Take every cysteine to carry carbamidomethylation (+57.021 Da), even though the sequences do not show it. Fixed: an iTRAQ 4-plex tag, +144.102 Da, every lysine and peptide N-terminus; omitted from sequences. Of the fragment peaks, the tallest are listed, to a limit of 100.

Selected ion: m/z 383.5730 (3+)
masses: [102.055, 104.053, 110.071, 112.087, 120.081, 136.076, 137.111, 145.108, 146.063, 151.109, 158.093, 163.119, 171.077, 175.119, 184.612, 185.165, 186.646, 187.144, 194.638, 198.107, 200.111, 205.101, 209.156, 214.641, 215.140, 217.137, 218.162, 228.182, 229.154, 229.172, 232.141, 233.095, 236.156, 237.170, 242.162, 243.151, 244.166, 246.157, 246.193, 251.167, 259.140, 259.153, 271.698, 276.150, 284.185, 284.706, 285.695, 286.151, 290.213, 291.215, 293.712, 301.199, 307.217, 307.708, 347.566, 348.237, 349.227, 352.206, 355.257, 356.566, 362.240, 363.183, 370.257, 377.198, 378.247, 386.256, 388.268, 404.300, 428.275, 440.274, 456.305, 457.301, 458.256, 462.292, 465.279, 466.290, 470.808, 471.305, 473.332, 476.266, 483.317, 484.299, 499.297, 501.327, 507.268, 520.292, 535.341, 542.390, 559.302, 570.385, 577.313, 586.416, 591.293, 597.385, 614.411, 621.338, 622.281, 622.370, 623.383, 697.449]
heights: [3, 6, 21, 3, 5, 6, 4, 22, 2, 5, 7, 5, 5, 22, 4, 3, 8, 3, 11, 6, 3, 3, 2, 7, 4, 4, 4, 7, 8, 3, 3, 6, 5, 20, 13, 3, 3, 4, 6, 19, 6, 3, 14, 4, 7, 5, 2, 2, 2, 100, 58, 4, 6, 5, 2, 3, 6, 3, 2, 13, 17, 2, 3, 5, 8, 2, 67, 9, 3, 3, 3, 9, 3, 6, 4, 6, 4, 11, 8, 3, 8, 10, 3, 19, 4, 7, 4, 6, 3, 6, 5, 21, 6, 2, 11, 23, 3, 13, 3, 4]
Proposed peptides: {"RVTIM(+15.99)PK": 0.99}
Modifications: oxidation on M5 | Chemical formula: C45[13C]6H93N13[15N]2O12S | Precursor mass error: -1.7 ppm | Bond coverage: 5 of 6 | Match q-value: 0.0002 | Precursor neutral mass: 1147.697 Da | Stretches of unproven order: V2-T3
Explained peaks: 104.05 [M immonium] | 112.09 [R-NH3 immonium] | 145.11 [whole tag] | 151.11 [b1^2+] | 194.64 [y2^2+] | 242.16 [b3-H2O^2+] | 251.17 [b3^2+] | 291.22 [y1] | 307.71 [b4^2+] | 362.24 [p-CH4SO^3+] | 370.26 [y2-H2O] | 388.27 [y2] | 471.31 [y3-CH4SO] | 473.33 [a3] | 483.32 [b3-H2O] | 484.30 [b3-NH3] | 501.33 [b3] | 586.42 [a4] | 597.39 [b4-NH3] | 614.41 [b4] | 697.45 [b5-CH4SO]

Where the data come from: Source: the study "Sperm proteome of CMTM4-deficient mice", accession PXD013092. Species: Mus musculus. The enzyme used for digestion was trypsin. Spectra were acquired on Q Exactive.